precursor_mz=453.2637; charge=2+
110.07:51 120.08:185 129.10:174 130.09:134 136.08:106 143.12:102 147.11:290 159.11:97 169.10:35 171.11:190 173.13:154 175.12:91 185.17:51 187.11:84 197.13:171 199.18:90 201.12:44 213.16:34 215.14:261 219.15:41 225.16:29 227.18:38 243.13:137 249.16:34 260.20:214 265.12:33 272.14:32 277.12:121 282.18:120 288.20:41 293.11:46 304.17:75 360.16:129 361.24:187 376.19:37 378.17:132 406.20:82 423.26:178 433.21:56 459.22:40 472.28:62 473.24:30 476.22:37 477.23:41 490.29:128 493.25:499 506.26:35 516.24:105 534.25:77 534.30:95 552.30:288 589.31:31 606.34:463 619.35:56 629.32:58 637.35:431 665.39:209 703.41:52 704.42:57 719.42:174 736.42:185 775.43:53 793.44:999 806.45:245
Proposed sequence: VSIIGFNR
Match probability: 0.99
Competing matches: nothing close
Chemical formula: C41H68N12O11 | Calculated mass: 904.5131 Da | Mass error: -0.2 ppm | Intensity explained: 24% | Backbone bonds with an ion: 5 of 7 | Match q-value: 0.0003 | Observed mass: 904.513 Da | Order not fixed by the main ion series: G5-N7
Fragment annotation:
y1: 175.12
y4: 493.25
y5: 606.34
y6: 719.42
y7: 806.45
b2: 187.11
y2-NH3: 272.14
y4-NH3: 476.22
y5-NH3: 589.31
b2-H2O: 169.10
b3-H2O: 282.18
a2: 159.11
F immonium: 120.08

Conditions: enzyme=trypsin. Acquisition: HCD on Orbitrap Exploris 480.